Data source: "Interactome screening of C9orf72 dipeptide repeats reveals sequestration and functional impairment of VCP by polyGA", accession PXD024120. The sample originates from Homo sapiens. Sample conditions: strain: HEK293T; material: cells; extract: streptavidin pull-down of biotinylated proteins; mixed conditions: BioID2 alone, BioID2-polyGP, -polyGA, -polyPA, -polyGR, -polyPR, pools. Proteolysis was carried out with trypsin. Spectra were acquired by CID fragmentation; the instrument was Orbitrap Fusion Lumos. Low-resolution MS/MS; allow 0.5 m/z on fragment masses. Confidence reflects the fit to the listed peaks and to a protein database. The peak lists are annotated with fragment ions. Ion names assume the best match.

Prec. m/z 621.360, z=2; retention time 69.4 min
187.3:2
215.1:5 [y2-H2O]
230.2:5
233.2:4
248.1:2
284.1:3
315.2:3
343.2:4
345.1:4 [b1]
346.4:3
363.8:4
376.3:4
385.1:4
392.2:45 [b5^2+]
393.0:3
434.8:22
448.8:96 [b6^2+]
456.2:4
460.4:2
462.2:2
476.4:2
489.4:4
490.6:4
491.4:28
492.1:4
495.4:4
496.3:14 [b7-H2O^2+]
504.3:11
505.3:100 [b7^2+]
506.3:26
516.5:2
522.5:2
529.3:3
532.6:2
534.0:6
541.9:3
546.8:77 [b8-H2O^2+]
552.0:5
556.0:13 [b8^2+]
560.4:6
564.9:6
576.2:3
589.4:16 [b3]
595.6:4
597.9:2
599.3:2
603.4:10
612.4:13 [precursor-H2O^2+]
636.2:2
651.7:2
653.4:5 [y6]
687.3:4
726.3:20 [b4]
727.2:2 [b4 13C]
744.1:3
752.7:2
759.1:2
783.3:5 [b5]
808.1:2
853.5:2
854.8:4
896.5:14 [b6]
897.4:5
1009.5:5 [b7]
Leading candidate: [+229.1629]-DLMHGLITL (confident)
Elemental formula: C53[13C]4H97N12[15N]O15S; Monoisotopic mass: 1240.7052 Da; Bond coverage: 7 of 8; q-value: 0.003; Taxon: Homo sapiens; Neutral mass: 1240.705 Da; Residues the ladder does not order: L2-M3